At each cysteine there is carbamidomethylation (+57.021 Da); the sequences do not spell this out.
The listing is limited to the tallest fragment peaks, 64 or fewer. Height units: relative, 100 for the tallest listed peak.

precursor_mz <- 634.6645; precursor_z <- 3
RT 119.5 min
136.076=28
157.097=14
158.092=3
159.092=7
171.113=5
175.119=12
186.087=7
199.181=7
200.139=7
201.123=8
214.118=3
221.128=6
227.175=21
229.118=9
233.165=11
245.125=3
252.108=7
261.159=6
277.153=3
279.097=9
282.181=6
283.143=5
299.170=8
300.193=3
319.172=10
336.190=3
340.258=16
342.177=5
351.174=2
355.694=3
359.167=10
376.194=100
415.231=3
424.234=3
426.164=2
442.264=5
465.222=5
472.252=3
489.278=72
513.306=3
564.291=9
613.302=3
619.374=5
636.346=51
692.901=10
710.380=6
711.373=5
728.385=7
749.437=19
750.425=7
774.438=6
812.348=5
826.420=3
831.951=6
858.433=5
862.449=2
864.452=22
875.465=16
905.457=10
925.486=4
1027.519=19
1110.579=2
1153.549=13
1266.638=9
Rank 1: AKELANTFYDLFLGGSR
Probability: 0.99
Monoisotopic mass: 1900.9683 Da
Precursor error: +1.8 ppm
Intensity explained: 72%
Bonds covered: 12 of 16
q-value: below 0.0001
Observed mass: 1900.972 Da
Peak annotations:
- 175.119: y1
- 319.172: y3
- 376.194: y4
- 489.278: y5
- 636.346: y6
- 749.437: y7
- 864.452: y8
- 1027.519: y9
- 200.139: b2
- 442.264: b4
- 513.306: b5
- 728.385: b7
- 875.465: b8
- 1153.549: b10
- 1266.638: b11
- 158.092: y1-NH3
- 245.125: y2-NH3
- 359.167: y4-NH3
- 472.252: y5-NH3
- 710.380: b7-H2O
- 711.373: b7-NH3
- 355.694: b7-H2O++
- 858.433: b8-NH3
- 171.113: internal LG
- 186.087: internal AN
- 201.123: internal DL-CO
- 229.118: internal DL
- 233.165: internal LF-CO
- 261.159: internal LF
- 279.097: internal YD
- 299.170: internal LAN
- 426.164: internal FYD
- 136.076: imm Y

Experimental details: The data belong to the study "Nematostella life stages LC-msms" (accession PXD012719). Source organism: Nematostella vectensis. Enzyme: trypsin. Acquisition: HCD on Q Exactive.